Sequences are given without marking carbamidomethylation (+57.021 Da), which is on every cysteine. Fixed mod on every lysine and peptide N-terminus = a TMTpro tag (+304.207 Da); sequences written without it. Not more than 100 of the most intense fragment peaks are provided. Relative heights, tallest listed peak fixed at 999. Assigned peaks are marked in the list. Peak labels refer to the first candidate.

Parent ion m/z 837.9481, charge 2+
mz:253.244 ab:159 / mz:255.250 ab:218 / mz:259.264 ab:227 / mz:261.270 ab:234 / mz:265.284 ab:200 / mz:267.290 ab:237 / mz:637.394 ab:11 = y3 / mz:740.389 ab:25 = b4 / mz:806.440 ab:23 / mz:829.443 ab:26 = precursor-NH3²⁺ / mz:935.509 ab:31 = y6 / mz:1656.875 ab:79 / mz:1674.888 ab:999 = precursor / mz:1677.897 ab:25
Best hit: YGTNPSNGEK (60%)
Measured neutral mass: 1673.882 Da

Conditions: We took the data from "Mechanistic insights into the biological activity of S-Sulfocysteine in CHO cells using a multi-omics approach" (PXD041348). Biological source: Cricetulus griseus. Recorded for this sample: run type: fraction series; strain: CHO-K1 GS; material: cells; extract: tryptic peptides, high pH reversed-phase fraction; fraction: fraction 2. Proteins were digested with trypsin. The peptides were measured on timsTOF Pro.